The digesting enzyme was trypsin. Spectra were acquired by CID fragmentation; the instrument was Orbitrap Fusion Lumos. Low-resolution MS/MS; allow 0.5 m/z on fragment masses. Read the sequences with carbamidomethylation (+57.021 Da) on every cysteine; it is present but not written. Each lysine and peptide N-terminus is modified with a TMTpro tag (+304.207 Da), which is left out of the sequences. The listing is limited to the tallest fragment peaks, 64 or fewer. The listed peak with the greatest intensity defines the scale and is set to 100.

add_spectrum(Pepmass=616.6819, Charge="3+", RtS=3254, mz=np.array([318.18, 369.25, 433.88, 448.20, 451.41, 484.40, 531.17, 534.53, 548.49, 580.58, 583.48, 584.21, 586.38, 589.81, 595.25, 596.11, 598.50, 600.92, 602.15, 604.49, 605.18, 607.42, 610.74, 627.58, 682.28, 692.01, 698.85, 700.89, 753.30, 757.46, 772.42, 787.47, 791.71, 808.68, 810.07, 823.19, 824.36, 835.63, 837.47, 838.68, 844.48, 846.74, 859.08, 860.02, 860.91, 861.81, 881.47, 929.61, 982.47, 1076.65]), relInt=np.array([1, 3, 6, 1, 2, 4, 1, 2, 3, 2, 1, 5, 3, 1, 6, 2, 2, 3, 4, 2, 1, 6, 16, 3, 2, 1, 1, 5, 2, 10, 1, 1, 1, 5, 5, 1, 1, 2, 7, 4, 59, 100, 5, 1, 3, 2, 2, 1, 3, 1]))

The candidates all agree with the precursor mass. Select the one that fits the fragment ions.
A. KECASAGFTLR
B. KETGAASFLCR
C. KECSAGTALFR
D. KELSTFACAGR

Best fit: B
Matching the b and y ions to the spectrum gives 4 for A, 16 for B, 5 for C and 7 for D.

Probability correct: 99%
Labelled peaks:
| m/z | ion |
|---|---|
| 433.88 | b(2)(2+) |
| 484.40 | b(3)(2+) |
| 548.49 | b(5)(2+) |
| 595.25 | y(4) |
| 596.11 | y(4) M+1 |
| 610.74 | precursor-H2O(3+) |
| 627.58 | b(7)(2+) |
| 700.89 | b(8)(2+) |
| 757.46 | b(9)(2+) |
| 837.47 | b(10)(2+) |
| 881.47 | y(8) |
| 982.47 | y(9) |